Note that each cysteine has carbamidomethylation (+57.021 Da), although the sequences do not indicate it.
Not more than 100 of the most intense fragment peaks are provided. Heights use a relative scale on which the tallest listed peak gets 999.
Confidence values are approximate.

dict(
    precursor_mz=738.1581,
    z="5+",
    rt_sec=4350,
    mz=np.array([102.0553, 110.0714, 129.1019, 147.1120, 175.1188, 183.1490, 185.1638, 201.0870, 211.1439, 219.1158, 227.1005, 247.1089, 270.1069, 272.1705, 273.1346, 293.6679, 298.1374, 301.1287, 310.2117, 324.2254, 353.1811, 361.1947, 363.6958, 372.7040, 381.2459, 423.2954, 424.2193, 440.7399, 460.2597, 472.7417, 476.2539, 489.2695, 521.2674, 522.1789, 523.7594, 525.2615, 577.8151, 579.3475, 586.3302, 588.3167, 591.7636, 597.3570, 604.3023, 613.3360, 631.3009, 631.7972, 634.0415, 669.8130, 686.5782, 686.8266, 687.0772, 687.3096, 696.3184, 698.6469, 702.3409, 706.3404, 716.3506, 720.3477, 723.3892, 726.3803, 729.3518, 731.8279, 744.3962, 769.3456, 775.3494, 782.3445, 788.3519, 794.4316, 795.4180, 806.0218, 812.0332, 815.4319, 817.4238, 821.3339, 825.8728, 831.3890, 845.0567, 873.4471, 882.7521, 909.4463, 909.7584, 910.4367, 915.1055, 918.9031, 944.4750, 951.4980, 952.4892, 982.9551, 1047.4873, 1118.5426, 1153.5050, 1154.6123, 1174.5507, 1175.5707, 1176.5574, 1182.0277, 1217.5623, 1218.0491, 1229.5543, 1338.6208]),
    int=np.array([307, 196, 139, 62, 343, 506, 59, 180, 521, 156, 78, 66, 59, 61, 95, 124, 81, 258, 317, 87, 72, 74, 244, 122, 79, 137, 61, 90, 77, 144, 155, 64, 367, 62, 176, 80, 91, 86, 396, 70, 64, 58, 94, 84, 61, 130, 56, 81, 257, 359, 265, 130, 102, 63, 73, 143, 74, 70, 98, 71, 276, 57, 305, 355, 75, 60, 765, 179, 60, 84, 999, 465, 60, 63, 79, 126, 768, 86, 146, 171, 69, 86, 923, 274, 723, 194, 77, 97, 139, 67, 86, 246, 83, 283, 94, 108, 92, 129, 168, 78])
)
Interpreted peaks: 812.0332 is y23^3+ | 915.1055 is y26^3+ | 845.0567 is y24^3+ | 788.3519 is y22^3+ | 944.4750 is b9 | 211.1439 is b2 | 183.1490 is a2 | 815.4319 is b8 | 586.3302 is y5 | 769.3456 is y21^3+ | 175.1188 is y1 | 310.2117 is PIV internal | 102.0553 is imm. E | 744.3962 is b7 | 918.9031 is y17^2+ | 1154.6123 is b11 | 110.0714 is imm. H | 201.0870 is AE internal | 794.4316 is y7 | 523.7594 is y9^2+ | 909.4463 is y8 | 882.7521 is y25^3+ | 1047.4873 is y19^2+ | 423.2954 is b4 | 687.3096 is y12-H2O^2+ | 631.7972 is y11^2+ | 293.6679 is y5^2+ | 1182.0277 is y22^2+ | 696.3184 is y12^2+ | 723.3892 is y6 | 982.9551 is y18^2+ | 324.2254 is b3 | 579.3475 is b6-H2O | 1153.5050 is y21^2+ | 298.1374 is AEP internal | 825.8728 is y15^2+ | 227.1005 is EP internal | 775.3494 is y14^2+ | 726.3803 is b7-H2O | 698.6469 is y19^3+ | 270.1069 is GPD internal | 597.3570 is b6 | 731.8279 is y13^2+
Leading candidate: IPIVSSM[+15.9949]AEPLVAGPDEKGETSAESEHDAHPAKDR
Confidence in the match: near certain, 98%
Mass error: +0.3 ppm | Intensity explained: 63% | Backbone bonds with an ion: 26 of 34

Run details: The sample was taken from Mus musculus. Experimental condition: genotype: wild type; material: kidney; extract: integral membrane fraction (carbonate-extracted); time: adult. Protease for the digest: trypsin.